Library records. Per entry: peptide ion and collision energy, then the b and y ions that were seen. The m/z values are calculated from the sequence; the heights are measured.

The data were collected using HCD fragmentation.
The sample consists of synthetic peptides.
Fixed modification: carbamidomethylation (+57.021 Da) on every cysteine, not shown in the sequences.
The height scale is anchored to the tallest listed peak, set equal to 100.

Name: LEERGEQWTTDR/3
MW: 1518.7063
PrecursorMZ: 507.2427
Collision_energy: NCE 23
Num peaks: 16
175.119 14 y1
243.134 18 b2
246.624 8 y4++
339.664 13 y5++
357.674 7 b6++
391.194 25 y3
421.704 23 b7++
492.241 85 y4
514.743 16 b8++
565.267 12 b9++
574.776 9 y9++
585.299 11 b5
639.297 100 y10++
678.321 39 y5
703.818 52 y11++
842.400 31 b7

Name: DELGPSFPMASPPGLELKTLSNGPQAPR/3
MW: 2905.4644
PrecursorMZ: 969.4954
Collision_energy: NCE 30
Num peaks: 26
175.119 6 y1
245.077 15 b2
272.172 5 y2
358.161 5 b3
415.182 3 b4
599.267 3 b6
625.342 5 y6
641.367 3 y12++
739.385 3 y7
746.336 7 b7
790.941 3 y15++
826.417 8 y8
839.468 5 y16++
887.994 59 y17++
931.510 18 y18++
939.501 3 y9
967.029 10 y19++
984.493 3 b19++
1032.549 7 y20++
1040.548 7 y10
1081.075 100 y21++
1154.609 10 y22++
1198.126 4 y23++
1246.652 6 y24++
1275.163 6 y25++
1774.981 3 y17

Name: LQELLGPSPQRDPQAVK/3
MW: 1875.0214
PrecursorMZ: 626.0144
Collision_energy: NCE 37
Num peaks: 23
147.113 47 y1
242.150 92 b2
246.181 30 y2
317.218 27 y3
371.193 60 b3
445.277 4 y4
484.277 8 b4
519.788 15 y9++
542.330 100 y5
611.831 18 y11++
640.341 55 y12++
657.357 3 y6
696.883 24 y13++
753.425 9 y14++
813.458 2 y7
817.947 16 y15++
865.465 2 b16++
1038.569 19 y9
1063.578 2 b10
1125.601 6 y10
1222.654 12 y11
1279.675 19 y12
1392.759 5 y13

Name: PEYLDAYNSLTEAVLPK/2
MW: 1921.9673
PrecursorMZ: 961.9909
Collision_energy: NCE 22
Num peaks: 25
147.113 4 y1
227.103 21 b2
244.166 100 y2
357.250 54 y3
390.166 37 b3
456.318 5 y4
503.250 31 b4
527.355 11 y5
618.277 35 b5
656.398 6 y6
689.314 28 b6
757.445 12 y7
848.943 14 y15++
852.377 22 b7
913.465 6 y16++
957.562 22 y9
966.420 9 b8
1071.604 35 y10
1234.668 33 y11
1305.705 30 y12
1420.732 30 y13
1533.816 11 y14
1566.732 23 b14
1679.816 25 b15
1696.879 9 y15

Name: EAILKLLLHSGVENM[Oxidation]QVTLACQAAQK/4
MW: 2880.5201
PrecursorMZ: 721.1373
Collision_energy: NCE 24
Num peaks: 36
147.113 14 y1
201.087 4 b2
275.171 6 y2
314.171 5 b3
346.208 15 y3
353.171 8 y6++
388.690 7 y7++
417.246 13 y4
445.232 11 y8++
495.755 15 y9++
506.628 3 b14+++
516.334 4 b9++
545.290 12 y10++
545.304 12 y5
555.640 59 b15+++
598.326 36 b16+++
609.319 2 y11++
631.349 32 b17+++
637.895 4 b12++
665.031 50 b18+++
702.417 6 b13++
702.726 7 b19+++
705.335 53 y6
726.405 8 b20+++
759.438 36 b14++
776.372 78 y7
832.956 36 b15++
846.114 9 b23+++
889.456 42 y8
896.985 65 b16++
946.519 21 b17++
990.504 100 y9
997.043 19 b18++
1053.585 6 b19++
1089.104 6 b20++
1089.572 17 y10

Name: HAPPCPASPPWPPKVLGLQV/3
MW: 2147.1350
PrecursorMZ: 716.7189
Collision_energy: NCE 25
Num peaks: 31
118.086 5 y1
209.103 7 b2
246.145 13 y2
282.123 3 b5++
330.650 9 b6++
366.168 8 b7++
409.684 9 b8++
458.211 4 b9++
475.805 18 y9++
506.737 10 b10++
529.334 4 y5
563.240 27 b5
568.845 2 y10++
599.777 3 b11++
648.303 6 b12++
665.898 100 y12++
709.414 3 y13++
731.329 16 b7
810.411 2 b15++
818.361 72 b8
853.551 8 y8
866.953 5 b16++
895.464 6 b17++
950.603 37 y9
952.006 9 b18++
1016.035 3 b19++
1136.683 5 y10
1198.546 25 b11
1233.735 12 y11
1295.599 2 b12
1330.788 7 y12

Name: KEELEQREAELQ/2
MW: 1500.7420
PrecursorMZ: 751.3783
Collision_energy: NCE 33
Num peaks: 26
147.076 100 y1
258.145 18 b2
260.160 46 y2
387.187 17 b3
389.203 2 y3
457.241 2 b7++
460.240 1 y4
500.271 8 b4
521.762 6 b8++
557.280 19 b9++
589.283 1 y5
621.802 92 b10++
629.314 8 b5
678.344 53 b11++
745.384 14 y6
757.373 2 b6
873.442 25 y7
913.474 4 b7
1002.485 28 y8
1042.516 4 b8
1113.553 7 b9
1115.569 24 y9
1242.596 25 b10
1244.612 31 y10
1355.680 8 b11
1373.654 12 y11

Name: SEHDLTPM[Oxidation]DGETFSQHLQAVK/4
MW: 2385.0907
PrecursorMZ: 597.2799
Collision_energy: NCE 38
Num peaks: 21
147.113 100 y1
159.113 7 y3++
217.082 14 b2
246.181 24 y2
317.218 19 y3
348.214 18 y6++
354.141 30 b3
390.680 6 b7++
445.277 24 y4
455.759 7 y8++
469.168 83 b4
529.293 5 y9++
558.361 26 y5
579.817 7 y10++
582.252 44 b5
683.299 48 b6
695.420 28 y6
823.478 7 y7
910.510 41 y8
1057.579 8 y9
1158.627 6 y10